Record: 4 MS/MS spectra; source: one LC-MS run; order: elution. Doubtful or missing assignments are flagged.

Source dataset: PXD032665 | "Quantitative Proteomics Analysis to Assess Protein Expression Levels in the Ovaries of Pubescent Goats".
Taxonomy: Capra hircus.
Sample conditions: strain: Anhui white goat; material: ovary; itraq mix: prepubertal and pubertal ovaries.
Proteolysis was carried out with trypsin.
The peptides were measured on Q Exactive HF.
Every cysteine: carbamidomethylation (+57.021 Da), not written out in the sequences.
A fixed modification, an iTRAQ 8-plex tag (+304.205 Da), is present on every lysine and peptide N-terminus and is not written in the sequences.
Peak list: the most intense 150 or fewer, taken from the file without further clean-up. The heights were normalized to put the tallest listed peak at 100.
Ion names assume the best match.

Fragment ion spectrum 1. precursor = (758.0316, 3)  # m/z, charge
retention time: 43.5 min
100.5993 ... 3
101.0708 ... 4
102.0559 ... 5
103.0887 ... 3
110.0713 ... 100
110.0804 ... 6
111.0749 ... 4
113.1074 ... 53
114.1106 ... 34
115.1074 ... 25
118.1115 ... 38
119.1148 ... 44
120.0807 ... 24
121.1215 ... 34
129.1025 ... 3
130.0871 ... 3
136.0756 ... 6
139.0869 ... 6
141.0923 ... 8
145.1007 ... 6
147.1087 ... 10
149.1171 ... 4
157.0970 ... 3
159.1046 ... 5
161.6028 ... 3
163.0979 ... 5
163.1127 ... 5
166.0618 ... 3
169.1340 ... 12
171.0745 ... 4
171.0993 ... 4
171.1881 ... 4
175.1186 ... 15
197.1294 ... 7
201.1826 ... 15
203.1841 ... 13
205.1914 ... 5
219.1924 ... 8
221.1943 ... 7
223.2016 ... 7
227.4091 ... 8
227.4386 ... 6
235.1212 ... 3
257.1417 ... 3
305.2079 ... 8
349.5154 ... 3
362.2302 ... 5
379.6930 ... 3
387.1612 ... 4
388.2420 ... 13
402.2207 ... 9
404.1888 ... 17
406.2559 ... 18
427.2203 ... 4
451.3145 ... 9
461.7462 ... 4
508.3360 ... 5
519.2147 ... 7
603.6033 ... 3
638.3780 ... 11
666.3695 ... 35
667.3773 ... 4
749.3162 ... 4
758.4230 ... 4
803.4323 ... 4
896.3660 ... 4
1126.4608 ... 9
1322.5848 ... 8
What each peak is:
m/z 175.1186: y1
m/z 404.1888: y3
m/z 519.2147: y4
m/z 896.3660: y7
m/z 1126.4608: y9
m/z 1322.5848: y11
m/z 406.2559: b1
m/z 666.3695: b3
m/z 803.4323: b4
m/z 402.2207: b4 2+
m/z 387.1612: y3-NH3
m/z 638.3780: a3
m/z 169.1340: internal PV-CO
m/z 197.1294: internal PV
m/z 427.2203: internal PVTE
m/z 102.0559: E immonium
m/z 110.0713: H immonium
m/z 136.0756: Y immonium
m/z 113.1074: reporter
m/z 114.1106: reporter
m/z 115.1074: reporter
m/z 118.1115: reporter
m/z 119.1148: reporter
m/z 121.1215: reporter
m/z 111.0749: H immonium M+1
m/z 667.3773: b3 M+1
Likeliest peptide: TPYHFPVTEFTEN(deam)NDR
Match probability: 0.99
Calculated monoisotopic mass: 2271.0751 Da | Backbone bonds with an ion: 9 of 15 | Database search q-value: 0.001

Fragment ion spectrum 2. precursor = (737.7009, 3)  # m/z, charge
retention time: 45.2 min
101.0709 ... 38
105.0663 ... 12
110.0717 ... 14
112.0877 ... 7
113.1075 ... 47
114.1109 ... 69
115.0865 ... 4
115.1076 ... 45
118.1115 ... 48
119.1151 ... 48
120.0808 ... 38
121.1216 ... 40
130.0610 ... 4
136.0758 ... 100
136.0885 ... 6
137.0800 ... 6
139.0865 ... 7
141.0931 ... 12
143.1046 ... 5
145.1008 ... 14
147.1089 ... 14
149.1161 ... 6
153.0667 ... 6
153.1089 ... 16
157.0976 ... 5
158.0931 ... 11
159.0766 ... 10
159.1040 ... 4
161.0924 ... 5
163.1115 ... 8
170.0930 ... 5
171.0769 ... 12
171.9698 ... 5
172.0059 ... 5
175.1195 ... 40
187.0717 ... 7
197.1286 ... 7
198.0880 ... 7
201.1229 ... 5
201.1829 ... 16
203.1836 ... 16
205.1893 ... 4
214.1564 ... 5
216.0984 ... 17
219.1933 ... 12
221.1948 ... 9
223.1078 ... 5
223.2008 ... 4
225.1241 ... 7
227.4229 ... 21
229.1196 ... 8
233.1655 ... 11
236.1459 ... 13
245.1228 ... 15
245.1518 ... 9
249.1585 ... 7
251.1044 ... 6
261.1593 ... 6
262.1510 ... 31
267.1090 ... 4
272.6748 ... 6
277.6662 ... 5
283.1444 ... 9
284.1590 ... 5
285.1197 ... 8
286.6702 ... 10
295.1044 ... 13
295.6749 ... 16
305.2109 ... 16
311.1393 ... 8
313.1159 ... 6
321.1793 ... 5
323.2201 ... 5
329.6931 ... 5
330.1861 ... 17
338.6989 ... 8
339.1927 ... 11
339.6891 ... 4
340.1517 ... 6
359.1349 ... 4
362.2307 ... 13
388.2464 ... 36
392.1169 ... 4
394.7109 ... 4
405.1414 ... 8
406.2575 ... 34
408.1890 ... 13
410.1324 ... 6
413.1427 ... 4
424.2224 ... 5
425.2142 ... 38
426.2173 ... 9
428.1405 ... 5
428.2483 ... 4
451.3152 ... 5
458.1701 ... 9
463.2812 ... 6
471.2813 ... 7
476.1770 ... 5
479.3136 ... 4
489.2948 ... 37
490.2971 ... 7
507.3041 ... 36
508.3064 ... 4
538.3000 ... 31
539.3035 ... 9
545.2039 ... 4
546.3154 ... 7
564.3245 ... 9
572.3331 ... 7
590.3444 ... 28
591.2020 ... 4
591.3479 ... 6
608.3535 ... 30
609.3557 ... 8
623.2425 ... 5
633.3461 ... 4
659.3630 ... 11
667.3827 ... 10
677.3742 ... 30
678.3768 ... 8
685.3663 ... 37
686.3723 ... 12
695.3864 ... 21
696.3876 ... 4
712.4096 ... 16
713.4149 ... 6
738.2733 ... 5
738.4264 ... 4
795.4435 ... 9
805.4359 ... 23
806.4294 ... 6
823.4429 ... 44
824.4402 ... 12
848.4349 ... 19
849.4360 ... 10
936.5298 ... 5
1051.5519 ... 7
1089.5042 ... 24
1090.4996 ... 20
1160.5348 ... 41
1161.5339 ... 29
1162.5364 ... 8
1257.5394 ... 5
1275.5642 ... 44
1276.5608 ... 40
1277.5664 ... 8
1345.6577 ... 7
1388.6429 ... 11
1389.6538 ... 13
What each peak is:
m/z 175.1195: y1
m/z 262.1510: y2
m/z 425.2142: y3
m/z 538.3000: y4
m/z 685.3663: y5
m/z 848.4349: y6
m/z 1089.5042: y9
m/z 1160.5348: y10
m/z 1275.5642: y11
m/z 1388.6429: y12
m/z 406.2575: b1
m/z 507.3041: b2
m/z 608.3535: b3
m/z 695.3864: b4
m/z 823.4429: b5
m/z 936.5298: b6
m/z 1051.5519: b7
m/z 158.0931: y1-NH3
m/z 245.1228: y2-NH3
m/z 408.1890: y3-NH3
m/z 1257.5394: y11-H2O
m/z 489.2948: b2-H2O
m/z 590.3444: b3-H2O
m/z 677.3742: b4-H2O
m/z 805.4359: b5-H2O
m/z 806.4294: b5-NH3
m/z 1345.6577: b11-H2O
m/z 479.3136: a2
m/z 159.0766: internal DA-CO
m/z 187.0717: internal DA
m/z 198.0880: internal SQ-H2O
m/z 201.1229: internal LD-CO
m/z 216.0984: internal SQ
m/z 223.1078: internal YS-CO
m/z 229.1196: internal LD
m/z 233.1655: internal FL-CO
m/z 251.1044: internal YS
m/z 261.1593: internal FL
m/z 283.1444: internal YF-CO
m/z 311.1393: internal YF
m/z 313.1159: internal ADGS(-h2o)
m/z 405.1414: internal DGS(-h2o)Y
m/z 424.2224: internal YFL
m/z 101.0709: Q immonium
m/z 112.0877: R-NH3 immonium
m/z 136.0758: Y immonium
m/z 305.2109: cleaved tag
m/z 113.1075: reporter
m/z 114.1109: reporter
m/z 115.1076: reporter
m/z 118.1115: reporter
m/z 119.1151: reporter
m/z 121.1216: reporter
m/z 137.0800: Y immonium M+1
m/z 426.2173: y3 M+1
m/z 490.2971: b2-H2O M+1
m/z 508.3064: b2 M+1
m/z 539.3035: y4 M+1
m/z 591.3479: b3-H2O M+1
m/z 609.3557: b3 M+1
m/z 678.3768: b4-H2O M+1
m/z 686.3723: y5 M+1
m/z 696.3876: b4 M+1
m/z 824.4402: b5 M+1
m/z 849.4360: y6 M+1
m/z 1090.4996: y9 M+1
m/z 1161.5339: y10 M+1
m/z 1162.5364: y10 M+2
m/z 1276.5608: y11 M+1
m/z 1277.5664: y11 M+2
m/z 1389.6538: y12 M+1
Likeliest peptide: TTTSQLDADGS(-h2o)YFLYSR
Match probability: 0.50
Not ruled out: TTTSQLDAD(-h2o)GSYFLYSR (0.40)

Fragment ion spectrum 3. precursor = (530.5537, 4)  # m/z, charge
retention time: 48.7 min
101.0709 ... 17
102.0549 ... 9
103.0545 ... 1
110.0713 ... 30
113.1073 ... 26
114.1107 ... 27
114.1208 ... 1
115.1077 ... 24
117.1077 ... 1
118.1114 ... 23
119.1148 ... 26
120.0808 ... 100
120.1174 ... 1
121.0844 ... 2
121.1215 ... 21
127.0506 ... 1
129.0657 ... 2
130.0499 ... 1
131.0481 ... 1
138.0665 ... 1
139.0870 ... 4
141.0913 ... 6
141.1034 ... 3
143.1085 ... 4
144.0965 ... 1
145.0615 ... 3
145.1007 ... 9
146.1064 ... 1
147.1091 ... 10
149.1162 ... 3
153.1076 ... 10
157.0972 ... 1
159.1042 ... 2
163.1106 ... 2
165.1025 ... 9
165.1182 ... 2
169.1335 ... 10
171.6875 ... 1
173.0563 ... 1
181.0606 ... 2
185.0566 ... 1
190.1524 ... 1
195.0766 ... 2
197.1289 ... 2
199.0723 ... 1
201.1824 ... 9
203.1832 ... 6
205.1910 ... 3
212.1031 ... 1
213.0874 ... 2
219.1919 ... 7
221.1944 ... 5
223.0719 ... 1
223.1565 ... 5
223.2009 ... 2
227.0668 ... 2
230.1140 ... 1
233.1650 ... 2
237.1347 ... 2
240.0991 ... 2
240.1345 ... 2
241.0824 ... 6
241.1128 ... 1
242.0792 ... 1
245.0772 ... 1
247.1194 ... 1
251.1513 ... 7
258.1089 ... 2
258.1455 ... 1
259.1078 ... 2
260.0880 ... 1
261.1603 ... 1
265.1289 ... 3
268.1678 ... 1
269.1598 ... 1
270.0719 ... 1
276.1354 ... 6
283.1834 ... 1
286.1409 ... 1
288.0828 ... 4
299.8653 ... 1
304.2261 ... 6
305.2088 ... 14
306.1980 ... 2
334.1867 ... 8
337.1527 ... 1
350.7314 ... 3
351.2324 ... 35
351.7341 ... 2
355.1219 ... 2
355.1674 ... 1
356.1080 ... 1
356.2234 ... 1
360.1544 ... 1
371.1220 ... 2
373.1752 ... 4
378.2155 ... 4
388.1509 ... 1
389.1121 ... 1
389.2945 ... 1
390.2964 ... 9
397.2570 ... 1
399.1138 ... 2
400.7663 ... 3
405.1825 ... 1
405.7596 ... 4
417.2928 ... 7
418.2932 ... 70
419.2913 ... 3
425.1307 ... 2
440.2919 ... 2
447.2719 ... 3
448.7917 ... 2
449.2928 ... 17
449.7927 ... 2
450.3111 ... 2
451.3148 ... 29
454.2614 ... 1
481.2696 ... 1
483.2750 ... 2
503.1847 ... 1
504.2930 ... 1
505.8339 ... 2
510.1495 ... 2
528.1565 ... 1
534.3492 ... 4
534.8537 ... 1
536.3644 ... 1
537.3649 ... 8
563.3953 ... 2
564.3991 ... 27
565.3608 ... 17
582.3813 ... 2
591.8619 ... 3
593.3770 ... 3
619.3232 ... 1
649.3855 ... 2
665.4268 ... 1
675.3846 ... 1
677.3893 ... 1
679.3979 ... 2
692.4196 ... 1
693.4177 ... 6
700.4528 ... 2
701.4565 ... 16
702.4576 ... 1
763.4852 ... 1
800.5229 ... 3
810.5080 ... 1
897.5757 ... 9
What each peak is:
m/z 451.3148: y1
m/z 564.3991: y2
m/z 701.4565: y3
m/z 351.2324: y3 2+
m/z 800.5229: y4
m/z 400.7663: y4 2+
m/z 897.5757: y5
m/z 449.2928: y5 2+
m/z 299.8653: y5 3+
m/z 505.8339: y6 2+
m/z 534.3492: y7 2+
m/z 591.8619: y8 2+
m/z 418.2932: b1
m/z 565.3608: b2
m/z 693.4177: b3
m/z 390.2964: a1
m/z 537.3649: a2
m/z 665.4268: a3
m/z 145.0615: internal N(deam)G-CO
m/z 169.1335: internal PV-CO
m/z 173.0563: internal N(deam)G
m/z 197.1289: internal PV
m/z 227.0668: internal ED-H2O
m/z 230.1140: internal QE-CO
m/z 237.1347: internal VH
m/z 245.0772: internal ED
m/z 251.1513: internal HL
m/z 258.1089: internal QE
m/z 288.0828: internal DN(deam)G
m/z 334.1867: internal PVH
m/z 447.2719: internal IPVH
m/z 101.0709: Q immonium
m/z 102.0549: E immonium
m/z 110.0713: H immonium
m/z 305.2088: cleaved tag
m/z 113.1073: reporter
m/z 114.1107: reporter
m/z 114.1208: reporter
m/z 115.1077: reporter
m/z 117.1077: reporter
m/z 118.1114: reporter
m/z 119.1148: reporter
m/z 120.1174: reporter
m/z 121.1215: reporter
m/z 351.7341: y3 2+ M+1
m/z 449.7927: y5 2+ M+1
m/z 534.8537: y7 2+ M+1
m/z 702.4576: y3 M+1
Likeliest peptide: LFQEDN(deam)GIPVHLK
Match probability: 0.90
Calculated monoisotopic mass: 2118.1935 Da | Backbone bonds with an ion: 11 of 12

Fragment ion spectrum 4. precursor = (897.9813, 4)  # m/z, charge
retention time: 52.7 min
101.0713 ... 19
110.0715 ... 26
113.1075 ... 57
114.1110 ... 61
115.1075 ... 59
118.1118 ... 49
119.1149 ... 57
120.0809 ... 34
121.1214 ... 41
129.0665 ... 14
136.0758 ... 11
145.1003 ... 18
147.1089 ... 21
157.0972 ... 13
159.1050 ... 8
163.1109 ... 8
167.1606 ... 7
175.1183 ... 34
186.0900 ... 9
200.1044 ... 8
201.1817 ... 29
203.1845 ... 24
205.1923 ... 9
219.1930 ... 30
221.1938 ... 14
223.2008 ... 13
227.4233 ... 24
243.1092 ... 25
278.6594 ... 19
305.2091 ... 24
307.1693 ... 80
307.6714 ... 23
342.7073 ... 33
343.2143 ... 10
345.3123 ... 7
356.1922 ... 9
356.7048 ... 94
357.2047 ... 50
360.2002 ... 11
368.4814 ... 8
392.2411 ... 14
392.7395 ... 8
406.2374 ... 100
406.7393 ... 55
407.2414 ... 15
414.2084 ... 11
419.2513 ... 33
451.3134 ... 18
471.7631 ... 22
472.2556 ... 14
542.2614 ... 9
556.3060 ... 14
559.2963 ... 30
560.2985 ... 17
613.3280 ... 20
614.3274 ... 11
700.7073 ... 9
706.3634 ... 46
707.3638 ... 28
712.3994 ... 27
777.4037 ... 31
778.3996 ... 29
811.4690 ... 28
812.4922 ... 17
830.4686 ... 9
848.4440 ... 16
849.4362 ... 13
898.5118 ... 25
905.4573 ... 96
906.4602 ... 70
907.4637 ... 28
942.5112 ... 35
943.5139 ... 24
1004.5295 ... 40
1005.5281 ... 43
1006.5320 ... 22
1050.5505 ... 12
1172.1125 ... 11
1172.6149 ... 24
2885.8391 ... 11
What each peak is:
m/z 175.1183: y1
m/z 360.2002: y3
m/z 559.2963: y6
m/z 706.3634: y7
m/z 777.4037: y8
m/z 848.4440: y9
m/z 905.4573: y10
m/z 1004.5295: y11
m/z 419.2513: b1
m/z 556.3060: b2
m/z 278.6594: b2 2+
m/z 613.3280: b3
m/z 307.1693: b3 2+
m/z 712.3994: b4
m/z 356.7048: b4 2+
m/z 811.4690: b5
m/z 406.2374: b5 2+
m/z 942.5112: b6
m/z 471.7631: b6 2+
m/z 1172.1125: b16 2+
m/z 414.2084: y4-NH3
m/z 542.2614: y6-NH3
m/z 129.0665: internal GA
m/z 157.0972: internal GV
m/z 200.1044: internal GAA
m/z 243.1092: internal NQ
m/z 356.1922: internal LNQ
m/z 830.4686: internal PDANK
m/z 101.0713: Q immonium
m/z 110.0715: H immonium
m/z 305.2091: cleaved tag
m/z 113.1075: reporter
m/z 114.1110: reporter
m/z 115.1075: reporter
m/z 118.1118: reporter
m/z 119.1149: reporter
m/z 121.1214: reporter
m/z 307.6714: b3 2+ M+1
m/z 357.2047: b4 2+ M+1
m/z 406.7393: b5 2+ M+1
m/z 407.2414: b5 2+ M+2
m/z 560.2985: y6 M+1
m/z 614.3274: b3 M+1
m/z 707.3638: y7 M+1
m/z 906.4602: y10 M+1
m/z 907.4637: y10 M+2
m/z 943.5139: b6 M+1
m/z 1005.5281: y11 M+1
m/z 1006.5320: y11 M+2
m/z 1172.6149: b16 2+ M+1
Likeliest peptide: NHGVVMPDANKENTLNQLVGAAFGAAGQR selected as M+1
Match probability: 0.85
Calculated monoisotopic mass: 3586.8888 Da | Backbone bonds with an ion: 15 of 28 | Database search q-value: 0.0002